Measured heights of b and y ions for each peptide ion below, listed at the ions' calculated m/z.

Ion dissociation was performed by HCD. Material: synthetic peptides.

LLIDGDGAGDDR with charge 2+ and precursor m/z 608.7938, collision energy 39
175.119 [100] = y1,
227.175 [39] = b2,
290.146 [59] = y2,
462.194 [12] = y4,
590.253 [74] = y6,
705.280 [15] = y7,
762.301 [52] = y8,
877.328 [54] = y9,
990.412 [44] = y10

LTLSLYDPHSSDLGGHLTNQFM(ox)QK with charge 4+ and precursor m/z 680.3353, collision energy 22
147.113 [3] = y1,
215.139 [32] = b2,
528.339 [4] = b5,
605.953 [2] = y16(3+),
638.304 [93] = y17(3+),
674.669 [12] = b19(3+),
731.001 [38] = y19(3+),
768.695 [27] = y20(3+),
797.706 [72] = y21(3+),
806.429 [20] = b7,
835.401 [100] = y22(3+),
839.896 [3] = y15(2+),
869.083 [15] = y23(3+),
912.424 [3] = y7,
956.952 [11] = y17(2+)

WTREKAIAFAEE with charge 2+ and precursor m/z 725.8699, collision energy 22
148.060 [8] = y1,
277.103 [12] = y2,
288.134 [1] = b2,
348.140 [14] = y3,
443.251 [2] = b7(2+),
444.235 [2] = b3,
478.769 [6] = b8(2+),
495.209 [15] = y4,
552.303 [32] = b9(2+),
566.246 [15] = y5,
573.278 [2] = b4,
582.306 [2] = y10(2+),
587.822 [54] = b10(2+),
652.343 [100] = b11(2+),
679.330 [4] = y6,
701.373 [8] = b5,
750.367 [3] = y7,
772.410 [9] = b6,
878.462 [2] = y8,
885.494 [26] = b7,
956.531 [21] = b8,
1103.600 [17] = b9,
1174.637 [10] = b10

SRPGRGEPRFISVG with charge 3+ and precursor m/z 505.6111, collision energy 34
175.108 [13] = y2,
244.140 [14] = b2,
262.140 [3] = y3,
277.662 [13] = b5(2+),
306.172 [3] = b6(2+),
370.694 [54] = b7(2+),
398.215 [1] = b4,
570.805 [2] = b10(2+),
587.820 [2] = y11(2+),
627.347 [7] = b11(2+),
636.346 [100] = y12(2+),
670.863 [3] = b12(2+),
740.380 [1] = b7,
775.446 [30] = y7,
961.510 [6] = y9

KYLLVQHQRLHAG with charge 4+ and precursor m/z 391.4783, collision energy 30
147.076 [16] = y2,
273.484 [6] = y7(3+),
284.135 [15] = y3,
292.166 [10] = b2,
341.193 [8] = y6(2+),
349.193 [5] = y9(3+),
386.888 [5] = y10(3+),
389.565 [1] = b9(3+),
397.219 [4] = y4,
405.250 [43] = b3,
409.723 [100] = y7(2+),
424.583 [5] = y11(3+),
472.946 [7] = b11(3+),
473.752 [47] = y8(2+),
478.937 [7] = y12(3+),
518.334 [53] = b4,
523.286 [69] = y9(2+),
553.320 [11] = y5,
579.828 [69] = y10(2+),
583.843 [2] = b9(2+),
617.402 [9] = b5,
636.370 [21] = y11(2+),
640.385 [2] = b10(2+),
681.379 [28] = y6,
818.438 [14] = y7,
946.497 [3] = y8

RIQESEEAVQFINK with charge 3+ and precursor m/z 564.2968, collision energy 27
147.113 [13] = y1,
261.156 [45] = y2,
261.158 [45] = y4(2+),
264.150 [4] = b4(2+),
270.192 [6] = b2,
307.666 [5] = b5(2+),
325.187 [9] = y5(2+),
372.188 [8] = b6(2+),
374.240 [23] = y3,
374.721 [13] = y6(2+),
398.251 [22] = b3,
410.240 [3] = y7(2+),
436.709 [28] = b7(2+),
472.228 [31] = b8(2+),
474.761 [1] = y8(2+),
521.308 [60] = y4,
521.762 [13] = b9(2+),
527.294 [44] = b4,
585.791 [7] = b10(2+),
614.326 [34] = b5,
649.367 [100] = y5,
659.325 [9] = b11(2+),
715.867 [7] = b12(2+),
743.368 [69] = b6,
748.435 [66] = y6,
819.472 [51] = y7,
872.411 [80] = b7,
943.448 [95] = b8,
948.515 [27] = y8,
1042.516 [21] = b9,
1077.557 [4] = y9,
1170.575 [8] = b10,
1317.643 [4] = b11

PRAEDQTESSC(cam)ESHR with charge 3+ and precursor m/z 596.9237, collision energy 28
175.119 [17] = y1,
312.178 [10] = y2,
344.645 [11] = y5(2+),
349.167 [23] = b6(2+),
388.161 [23] = y6(2+),
399.210 [25] = y3,
399.691 [18] = b7(2+),
431.677 [36] = y7(2+),
454.241 [7] = b4,
464.212 [29] = b8(2+),
496.199 [16] = y8(2+),
507.728 [8] = b9(2+),
528.253 [33] = y4,
546.722 [17] = y9(2+),
569.268 [33] = b5,
610.752 [6] = y10(2+),
688.283 [35] = y5,
697.326 [33] = b6,
775.315 [46] = y6,
798.374 [30] = b7,
807.826 [7] = b14(2+),
862.347 [100] = y7,
927.417 [26] = b8,
991.390 [33] = y8,
1092.438 [8] = y9

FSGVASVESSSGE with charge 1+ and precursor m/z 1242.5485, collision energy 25
205.082 [5] = y2,
379.146 [12] = y4,
391.198 [23] = b4,
462.235 [43] = b5,
466.178 [38] = y5,
549.267 [41] = b6,
595.221 [68] = y6,
648.335 [77] = b7,
694.289 [67] = y7,
777.378 [100] = b8,
781.321 [63] = y8,
852.358 [74] = y9,
864.410 [54] = b9,
951.427 [40] = y10,
951.442 [40] = b10,
1008.448 [29] = y11,
1038.474 [31] = b11,
1095.480 [31] = y12,
1095.495 [31] = b12